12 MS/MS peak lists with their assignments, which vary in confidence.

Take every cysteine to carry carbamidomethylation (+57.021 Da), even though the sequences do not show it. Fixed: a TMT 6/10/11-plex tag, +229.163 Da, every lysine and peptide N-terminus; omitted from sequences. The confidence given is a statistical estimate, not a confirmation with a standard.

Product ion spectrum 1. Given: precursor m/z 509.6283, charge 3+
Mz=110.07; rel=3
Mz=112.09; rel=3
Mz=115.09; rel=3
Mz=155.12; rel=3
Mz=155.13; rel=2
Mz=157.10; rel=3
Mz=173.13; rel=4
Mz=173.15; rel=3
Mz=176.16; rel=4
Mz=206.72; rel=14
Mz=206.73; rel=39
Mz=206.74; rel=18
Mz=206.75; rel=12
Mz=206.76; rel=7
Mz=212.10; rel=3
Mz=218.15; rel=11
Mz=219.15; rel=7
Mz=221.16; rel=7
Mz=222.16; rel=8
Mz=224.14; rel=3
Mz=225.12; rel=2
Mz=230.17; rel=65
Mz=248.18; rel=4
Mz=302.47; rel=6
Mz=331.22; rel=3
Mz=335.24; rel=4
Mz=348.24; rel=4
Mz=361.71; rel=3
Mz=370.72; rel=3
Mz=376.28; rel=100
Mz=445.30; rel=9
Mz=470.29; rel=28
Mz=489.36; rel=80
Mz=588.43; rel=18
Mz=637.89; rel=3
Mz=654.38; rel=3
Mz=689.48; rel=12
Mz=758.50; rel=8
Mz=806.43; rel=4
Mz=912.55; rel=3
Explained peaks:
y1: 376.28
y2: 489.36
y3: 588.43
y4: 689.48
b1: 331.22
y5-H3PO4: 758.50
b2-NH3: 470.29
b4-NH3: 654.38
b5-H3PO4++: 370.72
immonium R-NH3: 112.09
cleaved tag: 230.17
Possible sequences:
1. TRPSS(+79.97)TVIK: 85%
2. TRPS(+79.97)STVIK: 15%
The peaks do not settle the modification site.
Mods: phosphorylation on S5
Share of listed intensity explained: 62%
Cleavages seen: 5 of 8
Measured neutral mass: 1525.863 Da

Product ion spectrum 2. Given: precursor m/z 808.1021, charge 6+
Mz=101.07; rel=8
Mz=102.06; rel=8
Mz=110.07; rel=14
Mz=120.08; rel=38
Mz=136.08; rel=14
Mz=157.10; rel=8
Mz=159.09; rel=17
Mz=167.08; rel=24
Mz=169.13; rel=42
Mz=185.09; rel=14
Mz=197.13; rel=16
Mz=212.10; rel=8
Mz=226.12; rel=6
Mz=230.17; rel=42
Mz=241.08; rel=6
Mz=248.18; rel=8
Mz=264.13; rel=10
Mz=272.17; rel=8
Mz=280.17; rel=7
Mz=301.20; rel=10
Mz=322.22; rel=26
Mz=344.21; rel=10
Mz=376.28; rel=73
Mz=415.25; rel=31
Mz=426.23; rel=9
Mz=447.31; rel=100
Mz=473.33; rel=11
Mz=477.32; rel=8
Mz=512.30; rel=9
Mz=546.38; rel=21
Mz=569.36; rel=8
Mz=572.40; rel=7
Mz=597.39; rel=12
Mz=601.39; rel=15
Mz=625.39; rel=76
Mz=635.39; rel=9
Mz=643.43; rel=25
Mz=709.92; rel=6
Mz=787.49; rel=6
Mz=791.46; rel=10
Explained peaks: none made
Possible sequences: none found
Measured neutral mass: 4842.569 Da

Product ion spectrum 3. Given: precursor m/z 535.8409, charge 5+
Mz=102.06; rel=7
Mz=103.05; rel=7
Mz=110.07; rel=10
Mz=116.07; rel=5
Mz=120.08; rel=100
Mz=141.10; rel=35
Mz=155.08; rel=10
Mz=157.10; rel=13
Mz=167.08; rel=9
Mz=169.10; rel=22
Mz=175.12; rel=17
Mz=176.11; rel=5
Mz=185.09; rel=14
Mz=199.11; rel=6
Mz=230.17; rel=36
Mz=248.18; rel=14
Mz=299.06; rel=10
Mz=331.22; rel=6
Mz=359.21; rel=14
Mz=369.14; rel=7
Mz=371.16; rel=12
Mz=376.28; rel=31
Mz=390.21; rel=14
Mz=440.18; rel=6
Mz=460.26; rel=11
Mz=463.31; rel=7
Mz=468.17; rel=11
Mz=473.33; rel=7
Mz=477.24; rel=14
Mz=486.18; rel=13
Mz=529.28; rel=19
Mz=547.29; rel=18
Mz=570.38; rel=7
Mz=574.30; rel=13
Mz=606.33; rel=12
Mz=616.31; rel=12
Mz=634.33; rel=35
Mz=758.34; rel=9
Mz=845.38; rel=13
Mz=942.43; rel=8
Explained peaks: none made
Possible sequences: not identified
Measured neutral mass: 2674.168 Da

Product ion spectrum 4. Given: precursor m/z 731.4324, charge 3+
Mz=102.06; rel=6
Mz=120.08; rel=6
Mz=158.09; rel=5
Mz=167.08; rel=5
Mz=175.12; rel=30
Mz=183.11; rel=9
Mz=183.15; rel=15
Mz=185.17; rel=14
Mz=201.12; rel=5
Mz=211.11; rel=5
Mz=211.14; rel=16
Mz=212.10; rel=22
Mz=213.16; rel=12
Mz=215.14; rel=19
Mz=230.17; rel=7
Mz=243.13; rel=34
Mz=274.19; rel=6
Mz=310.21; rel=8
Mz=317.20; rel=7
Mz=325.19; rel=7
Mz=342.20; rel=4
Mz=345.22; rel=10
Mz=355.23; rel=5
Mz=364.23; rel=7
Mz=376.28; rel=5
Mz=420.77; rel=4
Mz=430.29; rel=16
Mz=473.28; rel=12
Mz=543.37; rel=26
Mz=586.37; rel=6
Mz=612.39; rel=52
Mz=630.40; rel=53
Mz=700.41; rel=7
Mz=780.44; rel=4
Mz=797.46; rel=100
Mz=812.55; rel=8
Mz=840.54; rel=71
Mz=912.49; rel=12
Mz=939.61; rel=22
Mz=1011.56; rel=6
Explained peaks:
y1: 175.12
y2: 274.19
y3: 345.22
y4: 473.28
y5: 586.37
y6: 700.41
y7: 797.46
y8: 912.49
y9: 1011.56
b1: 317.20
b2: 430.29
b3: 543.37
b4: 630.40
b6: 840.54
b7: 939.61
y1-NH3: 158.09
y7-NH3: 780.44
b4-H2O: 612.39
a6: 812.55
internal LS-H2O: 183.11
internal PL-CO: 183.15
internal LV-CO: 185.17
internal LS: 201.12
internal PL: 211.14
internal PN: 212.10
internal LV: 213.16
internal LE-CO: 215.14
internal LE: 243.13
internal PLV: 310.21
internal PNI: 325.19
internal VLE: 342.20
immonium E: 102.06
cleaved tag: 230.17
Possible sequences:
1. SLLSPLVLEVDPNIQAVR: 99%
Mods: only the fixed ones
Share of listed intensity explained: 94%
Cleavages seen: 15 of 17
Measured neutral mass: 2191.275 Da

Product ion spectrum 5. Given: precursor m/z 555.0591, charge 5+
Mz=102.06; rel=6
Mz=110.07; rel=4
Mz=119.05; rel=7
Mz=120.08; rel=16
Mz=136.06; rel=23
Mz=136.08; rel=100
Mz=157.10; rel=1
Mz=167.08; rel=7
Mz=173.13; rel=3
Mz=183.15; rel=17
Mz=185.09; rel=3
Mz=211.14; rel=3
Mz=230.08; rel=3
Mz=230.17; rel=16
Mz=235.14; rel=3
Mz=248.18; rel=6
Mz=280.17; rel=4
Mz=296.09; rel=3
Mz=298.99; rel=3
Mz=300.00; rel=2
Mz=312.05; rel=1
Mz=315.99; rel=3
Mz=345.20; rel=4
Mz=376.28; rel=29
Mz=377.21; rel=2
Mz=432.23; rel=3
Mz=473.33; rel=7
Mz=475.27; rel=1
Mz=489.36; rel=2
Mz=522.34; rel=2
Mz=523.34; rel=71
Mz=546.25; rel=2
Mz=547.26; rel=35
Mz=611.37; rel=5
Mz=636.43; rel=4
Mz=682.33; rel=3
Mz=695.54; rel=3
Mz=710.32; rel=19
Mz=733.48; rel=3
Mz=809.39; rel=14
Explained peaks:
y1: 376.28
y2: 523.34
y3: 636.43
y4: 733.48
b1: 345.20
b2: 432.23
b3: 547.26
b4: 710.32
b5: 809.39
a4: 682.33
internal PI-CO: 183.15
internal PI: 211.14
internal DN: 230.08
immonium E: 102.06
immonium F: 120.08
immonium Y: 136.08
cleaved tag: 230.17
Possible sequences:
1. DSDYVYPS(+79.97)LESDEDNPIFK: 40%
2. DSDYVYPSLES(+79.97)DEDNPIFK: 40%
3. DSDYVY(+79.97)PSLESDEDNPIFK: 15%
The peaks do not settle the modification site.
Measured neutral mass: 2770.259 Da

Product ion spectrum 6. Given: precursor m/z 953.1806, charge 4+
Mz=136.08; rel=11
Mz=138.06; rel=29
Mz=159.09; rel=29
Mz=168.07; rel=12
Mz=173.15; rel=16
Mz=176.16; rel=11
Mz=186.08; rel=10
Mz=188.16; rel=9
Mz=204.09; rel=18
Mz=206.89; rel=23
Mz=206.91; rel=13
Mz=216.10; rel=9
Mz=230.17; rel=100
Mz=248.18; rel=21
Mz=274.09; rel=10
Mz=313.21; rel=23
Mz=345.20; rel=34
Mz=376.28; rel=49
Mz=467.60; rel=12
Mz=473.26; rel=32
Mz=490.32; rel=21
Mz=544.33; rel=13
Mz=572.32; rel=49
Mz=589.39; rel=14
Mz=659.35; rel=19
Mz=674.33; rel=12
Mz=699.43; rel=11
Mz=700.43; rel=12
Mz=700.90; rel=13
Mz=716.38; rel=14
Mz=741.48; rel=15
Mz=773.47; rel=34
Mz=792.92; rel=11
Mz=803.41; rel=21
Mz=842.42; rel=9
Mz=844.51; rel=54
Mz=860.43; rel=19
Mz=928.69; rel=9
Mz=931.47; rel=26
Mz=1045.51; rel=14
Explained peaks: none made
Possible sequences: no confident match
Measured neutral mass: 3808.693 Da

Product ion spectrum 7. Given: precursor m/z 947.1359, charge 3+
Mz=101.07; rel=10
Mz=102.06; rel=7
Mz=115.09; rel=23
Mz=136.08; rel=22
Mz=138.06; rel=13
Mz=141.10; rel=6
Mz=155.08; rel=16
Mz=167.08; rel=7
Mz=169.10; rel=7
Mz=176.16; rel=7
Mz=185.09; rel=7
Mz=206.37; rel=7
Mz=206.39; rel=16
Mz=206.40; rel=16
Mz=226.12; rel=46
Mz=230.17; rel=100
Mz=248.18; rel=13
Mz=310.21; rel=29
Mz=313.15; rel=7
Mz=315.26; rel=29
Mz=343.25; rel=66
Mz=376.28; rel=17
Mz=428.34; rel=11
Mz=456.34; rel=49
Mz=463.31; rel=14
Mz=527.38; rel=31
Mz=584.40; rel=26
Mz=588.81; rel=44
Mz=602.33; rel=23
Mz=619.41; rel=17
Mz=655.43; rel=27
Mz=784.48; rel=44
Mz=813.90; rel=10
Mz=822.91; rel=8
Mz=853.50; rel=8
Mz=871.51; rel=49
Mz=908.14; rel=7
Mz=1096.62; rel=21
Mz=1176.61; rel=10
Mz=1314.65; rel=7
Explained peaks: none made
Possible sequences: unidentified
Measured neutral mass: 2838.386 Da

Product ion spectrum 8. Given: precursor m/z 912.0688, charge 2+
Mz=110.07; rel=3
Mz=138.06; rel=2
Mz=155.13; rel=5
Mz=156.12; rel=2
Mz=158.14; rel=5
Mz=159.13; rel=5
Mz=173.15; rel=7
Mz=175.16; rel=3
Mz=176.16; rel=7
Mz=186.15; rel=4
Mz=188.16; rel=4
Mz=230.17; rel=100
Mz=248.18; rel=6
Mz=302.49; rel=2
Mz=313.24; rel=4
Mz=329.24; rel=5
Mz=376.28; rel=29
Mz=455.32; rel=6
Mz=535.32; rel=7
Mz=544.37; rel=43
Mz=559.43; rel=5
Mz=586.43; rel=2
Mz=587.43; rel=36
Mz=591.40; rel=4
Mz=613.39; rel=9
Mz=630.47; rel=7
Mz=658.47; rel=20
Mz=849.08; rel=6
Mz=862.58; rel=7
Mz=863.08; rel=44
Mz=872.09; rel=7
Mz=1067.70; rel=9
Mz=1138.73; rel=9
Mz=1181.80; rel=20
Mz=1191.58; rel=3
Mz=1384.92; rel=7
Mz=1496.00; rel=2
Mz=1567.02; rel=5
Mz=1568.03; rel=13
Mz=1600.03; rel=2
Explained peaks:
y1: 376.28
y3: 544.37
b1: 587.43
b2: 658.47
y4-H3PO4: 613.39
y6-H3PO4: 1067.70
y7-H3PO4: 1138.73
b5-H3PO4: 1181.80
b5-H3PO4++: 591.40
a1: 559.43
a2: 630.47
parent-H3PO4++: 863.08
internal PK: 455.32
cleaved tag: 230.17
Possible sequences:
1. KAPKS(+79.97)PAK: 99%
Mods: phosphorylation on S5
Share of listed intensity explained: 73%
Cleavages seen: 4 of 7
Measured neutral mass: 1822.123 Da

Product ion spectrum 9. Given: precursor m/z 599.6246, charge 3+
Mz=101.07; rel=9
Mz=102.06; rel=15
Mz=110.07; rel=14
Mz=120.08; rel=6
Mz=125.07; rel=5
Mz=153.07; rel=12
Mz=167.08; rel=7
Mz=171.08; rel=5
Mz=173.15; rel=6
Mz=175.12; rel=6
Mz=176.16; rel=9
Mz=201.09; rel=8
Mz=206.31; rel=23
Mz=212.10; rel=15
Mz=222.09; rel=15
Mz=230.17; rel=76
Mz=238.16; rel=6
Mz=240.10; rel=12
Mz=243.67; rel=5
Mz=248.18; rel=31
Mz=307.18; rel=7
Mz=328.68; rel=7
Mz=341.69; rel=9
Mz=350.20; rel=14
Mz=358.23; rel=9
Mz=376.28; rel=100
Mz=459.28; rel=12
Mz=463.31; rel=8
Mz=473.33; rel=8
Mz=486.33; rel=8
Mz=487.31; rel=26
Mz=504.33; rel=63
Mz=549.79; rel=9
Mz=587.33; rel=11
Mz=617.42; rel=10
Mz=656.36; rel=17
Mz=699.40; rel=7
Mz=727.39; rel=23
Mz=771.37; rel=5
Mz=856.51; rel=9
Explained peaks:
y1: 376.28
y2: 504.33
y3: 617.42
b1: 358.23
b2: 459.28
b3: 587.33
y2-H2O: 486.33
y2-NH3: 487.31
b4-H3PO4: 656.36
b5-H3PO4: 727.39
immonium Q: 101.07
cleaved tag: 230.17
Possible sequences:
1. QTQS(+79.97)ASS(+79.97)TLQK: 40%
2. QTQS(+79.97)AS(+79.97)STLQK: 40%
3. QTQS(+79.97)ASST(+79.97)LQK: 15%
The peaks do not settle the modification site.
Measured neutral mass: 1795.852 Da

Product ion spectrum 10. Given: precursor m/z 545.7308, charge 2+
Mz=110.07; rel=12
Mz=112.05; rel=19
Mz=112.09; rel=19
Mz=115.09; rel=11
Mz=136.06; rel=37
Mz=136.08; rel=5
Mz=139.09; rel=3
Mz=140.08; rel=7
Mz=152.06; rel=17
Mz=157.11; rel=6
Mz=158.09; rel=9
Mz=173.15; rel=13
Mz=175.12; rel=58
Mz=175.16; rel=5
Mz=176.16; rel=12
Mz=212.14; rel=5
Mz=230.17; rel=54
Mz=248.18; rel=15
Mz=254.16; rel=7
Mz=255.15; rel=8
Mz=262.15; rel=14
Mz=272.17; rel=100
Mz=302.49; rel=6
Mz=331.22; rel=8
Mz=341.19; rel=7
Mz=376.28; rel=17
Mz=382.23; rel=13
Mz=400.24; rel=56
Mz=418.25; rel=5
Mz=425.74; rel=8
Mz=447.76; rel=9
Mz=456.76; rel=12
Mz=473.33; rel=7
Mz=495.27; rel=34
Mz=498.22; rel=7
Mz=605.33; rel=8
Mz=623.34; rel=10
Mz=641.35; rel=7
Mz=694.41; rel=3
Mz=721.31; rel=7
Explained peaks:
y1: 175.12
y2: 272.17
y1-H2O: 157.11
y1-NH3: 158.09
y2-H2O: 254.16
y2-NH3: 255.15
y3-H3PO4: 341.19
b5-H3PO4: 721.31
immonium R-NH3: 112.09
cleaved tag: 230.17
Possible sequences:
1. SAS(+79.97)PS(+79.97)PR: 75%
2. S(+79.97)ASPS(+79.97)PR: 25%
The peaks do not settle the modification site.
Measured neutral mass: 1089.447 Da

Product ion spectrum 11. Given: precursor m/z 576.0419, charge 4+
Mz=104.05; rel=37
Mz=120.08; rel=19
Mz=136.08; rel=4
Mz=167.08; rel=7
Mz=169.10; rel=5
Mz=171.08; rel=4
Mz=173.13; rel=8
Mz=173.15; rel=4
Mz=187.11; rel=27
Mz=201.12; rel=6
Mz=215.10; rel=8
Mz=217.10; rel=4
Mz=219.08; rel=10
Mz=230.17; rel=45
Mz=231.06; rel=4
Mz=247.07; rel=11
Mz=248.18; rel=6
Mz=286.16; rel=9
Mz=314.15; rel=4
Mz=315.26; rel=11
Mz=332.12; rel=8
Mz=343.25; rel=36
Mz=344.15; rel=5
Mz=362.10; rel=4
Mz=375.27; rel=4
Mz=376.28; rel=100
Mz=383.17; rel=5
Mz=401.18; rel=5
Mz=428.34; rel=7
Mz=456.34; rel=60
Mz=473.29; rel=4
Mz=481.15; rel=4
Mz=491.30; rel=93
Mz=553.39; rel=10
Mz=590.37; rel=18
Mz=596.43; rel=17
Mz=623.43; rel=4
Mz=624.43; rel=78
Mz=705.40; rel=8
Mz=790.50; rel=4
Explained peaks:
y1: 376.28
y2: 491.30
y3: 590.37
y4: 705.40
b1: 343.25
b2: 456.34
b3: 553.39
b4: 624.43
y2-H2O: 473.29
b6-H3PO4: 790.50
a1: 315.26
a2: 428.34
a4: 596.43
internal PA: 169.10
internal SL-CO: 173.13
internal DV-CO: 187.11
internal SL: 201.12
internal DV: 215.10
internal DM-CO: 219.08
internal DD: 231.06
internal DM: 247.07
internal LDD: 344.15
internal DDM: 362.10
immonium M: 104.05
immonium F: 120.08
cleaved tag: 230.17
Possible sequences:
1. LLPAPS(+79.97)FSLDDMDVDK: 50%
2. LLPAPSFS(+79.97)LDDMDVDK: 45%
The peaks do not settle the modification site.
Measured neutral mass: 2300.138 Da

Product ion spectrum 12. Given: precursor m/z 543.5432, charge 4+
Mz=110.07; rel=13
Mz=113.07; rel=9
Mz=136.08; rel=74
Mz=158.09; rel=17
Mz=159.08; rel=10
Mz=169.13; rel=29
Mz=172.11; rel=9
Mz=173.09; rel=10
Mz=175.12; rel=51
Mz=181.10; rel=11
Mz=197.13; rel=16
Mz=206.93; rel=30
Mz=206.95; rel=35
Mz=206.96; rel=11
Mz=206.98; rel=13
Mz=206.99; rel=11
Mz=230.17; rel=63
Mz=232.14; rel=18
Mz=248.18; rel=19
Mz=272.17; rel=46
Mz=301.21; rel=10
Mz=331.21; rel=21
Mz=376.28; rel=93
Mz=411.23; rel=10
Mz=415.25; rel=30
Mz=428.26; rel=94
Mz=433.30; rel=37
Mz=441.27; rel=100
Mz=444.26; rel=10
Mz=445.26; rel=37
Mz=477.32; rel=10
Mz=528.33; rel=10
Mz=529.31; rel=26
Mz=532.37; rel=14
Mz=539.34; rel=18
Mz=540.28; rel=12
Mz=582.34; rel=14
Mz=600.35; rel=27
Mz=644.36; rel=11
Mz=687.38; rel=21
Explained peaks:
y1: 175.12
y2: 232.14
y3: 331.21
y4: 428.26
y5: 529.31
y6: 600.35
y7: 687.38
b1: 301.21
y1-NH3: 158.09
y4-NH3: 411.23
y6-H2O: 582.34
b3-H3PO4: 441.27
cleaved tag: 230.17
Possible sequences:
1. AAS(+79.97)PPRPLLSNASATPVGR: 95%
Mods: phosphorylation on S3
Share of listed intensity explained: 43%
Cleavages seen: 8 of 18
Measured neutral mass: 2170.144 Da

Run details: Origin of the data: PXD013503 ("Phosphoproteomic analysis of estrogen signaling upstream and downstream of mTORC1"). Sample species: Homo sapiens. The spectra were recorded on Q Exactive.